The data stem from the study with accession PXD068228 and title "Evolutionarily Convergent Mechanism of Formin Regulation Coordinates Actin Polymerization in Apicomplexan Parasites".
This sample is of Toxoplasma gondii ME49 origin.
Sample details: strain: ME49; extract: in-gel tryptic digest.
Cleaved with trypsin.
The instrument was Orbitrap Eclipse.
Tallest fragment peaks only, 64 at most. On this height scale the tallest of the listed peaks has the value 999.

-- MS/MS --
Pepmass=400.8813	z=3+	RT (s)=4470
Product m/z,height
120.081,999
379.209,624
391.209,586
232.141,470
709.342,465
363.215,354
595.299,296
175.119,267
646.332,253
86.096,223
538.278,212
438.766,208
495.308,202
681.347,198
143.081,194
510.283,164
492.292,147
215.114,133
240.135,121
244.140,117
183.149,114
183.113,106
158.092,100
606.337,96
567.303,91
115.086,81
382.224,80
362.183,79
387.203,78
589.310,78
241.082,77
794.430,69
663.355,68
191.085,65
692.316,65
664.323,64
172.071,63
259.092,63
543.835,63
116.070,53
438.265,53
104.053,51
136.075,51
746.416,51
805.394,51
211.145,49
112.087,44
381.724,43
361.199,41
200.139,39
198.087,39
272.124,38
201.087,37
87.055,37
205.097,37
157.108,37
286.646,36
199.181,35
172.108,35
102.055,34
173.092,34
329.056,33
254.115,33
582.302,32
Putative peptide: RSFFGNLFGR
Confidence: high, 99%
Other contenders: -
Calculated monoisotopic mass: 1199.6200 Da | Error: +1.7 ppm | Explained intensity: 73% | Protein match: Uncharacterized protein (TGME49_217680, S8EUV4) | Organism: Toxoplasma gondii | Observed mass: 1199.622 Da
Ions assigned: imm(L/I) 86.096, imm(N) 87.055, imm(R-NH3) 112.087, imm(F) 120.081, y1-H2O 157.108, y1-NH3 158.092, int(GN) 172.071, y1 175.119, int(FG) 205.097, y2-NH3 215.114, y2 232.141, b2 244.140, y3-H2O 361.199, y3-NH3 362.183, a3 363.215, y3 379.209, b3 391.209, y4 492.292, a4 510.283, b4 538.278, a5 567.303, y5-NH3 589.310, b5 595.299, y5 606.337, y6-NH3 646.332, y6 663.355, a6 681.347, b6-NH3 692.316, b6 709.342, b7-NH3 805.394